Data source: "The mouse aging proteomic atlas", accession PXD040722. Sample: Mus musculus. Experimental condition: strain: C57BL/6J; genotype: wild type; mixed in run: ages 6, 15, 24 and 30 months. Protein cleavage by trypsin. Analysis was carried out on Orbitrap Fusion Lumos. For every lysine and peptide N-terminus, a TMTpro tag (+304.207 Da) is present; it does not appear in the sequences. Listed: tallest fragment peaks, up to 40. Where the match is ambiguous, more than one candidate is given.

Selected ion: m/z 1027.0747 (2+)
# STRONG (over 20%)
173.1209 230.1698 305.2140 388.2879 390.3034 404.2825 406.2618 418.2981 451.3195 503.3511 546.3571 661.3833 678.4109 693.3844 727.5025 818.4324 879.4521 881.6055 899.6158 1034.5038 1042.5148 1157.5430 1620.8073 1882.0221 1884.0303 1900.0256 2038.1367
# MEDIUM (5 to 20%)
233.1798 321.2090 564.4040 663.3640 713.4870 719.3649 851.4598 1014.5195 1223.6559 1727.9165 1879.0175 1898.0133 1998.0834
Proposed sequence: TQEQQDVLENLK
Est. probability: 90%
Formula: C76[13C]14H151N19[15N]4O30; Monoisotopic mass: 2052.1348 Da; Precursor mass error: +0.0 ppm; Backbone bonds with an ion: 5 of 11; From protein: Huntingtin-interacting protein 1 (Hip1, Q8VD75); Residues: 520-531; Organism: Mus musculus; Observed mass: 2052.135 Da; Residues whose order the peaks leave open: Q2-E3, Q4-D6, V7-N10
Identified fragments: 305.2140: whole tag, 406.2618: b_1, 451.3195: y_1, 564.4040: y_2, 663.3640: b_3, 1034.5038: b_6